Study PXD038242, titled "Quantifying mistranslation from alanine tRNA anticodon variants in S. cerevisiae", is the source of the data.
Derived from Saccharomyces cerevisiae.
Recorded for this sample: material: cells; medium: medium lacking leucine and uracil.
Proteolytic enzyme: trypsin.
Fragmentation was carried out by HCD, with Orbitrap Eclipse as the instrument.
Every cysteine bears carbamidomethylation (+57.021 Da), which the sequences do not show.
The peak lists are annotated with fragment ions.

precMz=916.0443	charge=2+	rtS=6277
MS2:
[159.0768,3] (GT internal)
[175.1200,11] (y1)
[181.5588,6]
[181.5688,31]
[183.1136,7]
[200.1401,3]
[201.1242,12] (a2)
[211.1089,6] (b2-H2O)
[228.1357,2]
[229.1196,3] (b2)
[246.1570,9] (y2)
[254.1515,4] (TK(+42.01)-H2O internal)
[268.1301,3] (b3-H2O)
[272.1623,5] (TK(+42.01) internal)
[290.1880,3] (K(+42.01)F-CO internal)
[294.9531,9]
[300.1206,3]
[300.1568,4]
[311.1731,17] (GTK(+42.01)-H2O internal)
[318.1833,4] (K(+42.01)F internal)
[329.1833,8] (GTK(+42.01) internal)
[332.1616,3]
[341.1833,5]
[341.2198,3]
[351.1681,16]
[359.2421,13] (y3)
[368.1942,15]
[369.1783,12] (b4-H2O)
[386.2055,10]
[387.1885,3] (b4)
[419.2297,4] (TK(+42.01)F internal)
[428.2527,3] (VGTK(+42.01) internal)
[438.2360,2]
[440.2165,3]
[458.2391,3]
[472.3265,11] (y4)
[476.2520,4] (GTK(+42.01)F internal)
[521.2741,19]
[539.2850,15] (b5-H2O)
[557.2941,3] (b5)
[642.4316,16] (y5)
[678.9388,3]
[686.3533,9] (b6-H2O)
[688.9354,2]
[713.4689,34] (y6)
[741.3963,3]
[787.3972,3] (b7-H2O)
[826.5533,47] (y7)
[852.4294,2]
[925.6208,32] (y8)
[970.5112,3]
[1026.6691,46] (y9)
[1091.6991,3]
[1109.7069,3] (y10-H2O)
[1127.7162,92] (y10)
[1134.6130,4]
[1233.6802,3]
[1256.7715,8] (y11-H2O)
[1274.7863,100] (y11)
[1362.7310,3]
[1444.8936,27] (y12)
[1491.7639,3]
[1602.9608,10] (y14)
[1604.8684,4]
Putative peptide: EVGTK(+42.01)FTTVLAK(+42.01)ILAR
Est. probability: 90%
Elemental formula: C84H143N21O24; Error: +6.9 ppm; Explained intensity: 76%; Source protein: Proteasome component ECM29 (ECM29, P38737); Position in protein: 1242-1257